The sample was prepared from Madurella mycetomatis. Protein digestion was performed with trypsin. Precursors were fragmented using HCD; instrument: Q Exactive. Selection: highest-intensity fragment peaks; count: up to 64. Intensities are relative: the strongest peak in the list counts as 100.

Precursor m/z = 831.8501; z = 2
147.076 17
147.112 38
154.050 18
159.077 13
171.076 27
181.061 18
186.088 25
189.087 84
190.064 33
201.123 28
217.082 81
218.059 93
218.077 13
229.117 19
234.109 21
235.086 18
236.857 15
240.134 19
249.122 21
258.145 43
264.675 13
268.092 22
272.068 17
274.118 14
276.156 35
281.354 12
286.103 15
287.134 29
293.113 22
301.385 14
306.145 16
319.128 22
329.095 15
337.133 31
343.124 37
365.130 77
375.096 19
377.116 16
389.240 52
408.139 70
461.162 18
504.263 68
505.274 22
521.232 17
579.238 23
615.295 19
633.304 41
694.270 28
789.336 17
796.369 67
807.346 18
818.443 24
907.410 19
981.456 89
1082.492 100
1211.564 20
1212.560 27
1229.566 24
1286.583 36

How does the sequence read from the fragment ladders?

Precursor: m/z 831.8501; charge: 2+; neutral mass: 1661.686 Da.

Here is the y series, read from the C-terminus and starting from water plus a proton (19.018):
y1 147.112: +128.094 = K
y2 276.156: +129.044 = E
y3 389.240: +113.084 = L/I
y4 504.263: +115.023 = D
y5 633.304: +129.041 = E
y6 796.369: +163.065 = Y
y8 981.456: +185.087 = a gap (could be A + N, or G + Q, in either order)
y9 1082.492: +101.036 = T
y10 1229.566: +147.074 = F
y11 1286.583: +57.017 = G
Intact peptide (MH+) less the final y ion: 376.11 = an unread stretch

b series, read from the N-terminus, starting from a proton (1.007):
b2 217.082: +216.075 = a gap (could be D + T, or E + S, in either order)
b3 377.116: +160.034 = C(+57.02)

So far the sequence reads [gap 216.075]C(cam)GFT[gap 185.087]YEDLEK, with masses in place of the unread parts. I and L are not distinguished.

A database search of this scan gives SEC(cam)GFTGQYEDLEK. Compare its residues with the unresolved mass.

216.075 Da is SE, whose residues add up to 216.075.
185.087 Da is GQ, whose residues add up to 185.080.
Whole peptide: calculated 1661.688 Da, measured 1661.686.

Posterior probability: 99%
Annotated peaks:
147.112	y1
159.077	TG internal
186.088	GQ internal
189.087	a2
190.064	C(cam)G-CO internal
201.123	DL-CO internal
217.082	b2
218.059	C(cam)G internal
229.117	DL internal
249.122	FT internal
258.145	y2-H2O
276.156	y2
287.134	TGQ internal
293.113	YE internal
306.145	GFT internal
365.130	C(cam)GF internal
377.116	b3
389.240	y3
408.139	YED internal
504.263	y4
615.295	y10(2+)
633.304	y5
796.369	y6
907.410	y7-NH3
981.456	y8
1082.492	y9
1211.564	y10-H2O
1212.560	y10-NH3
1229.566	y10
1286.583	y11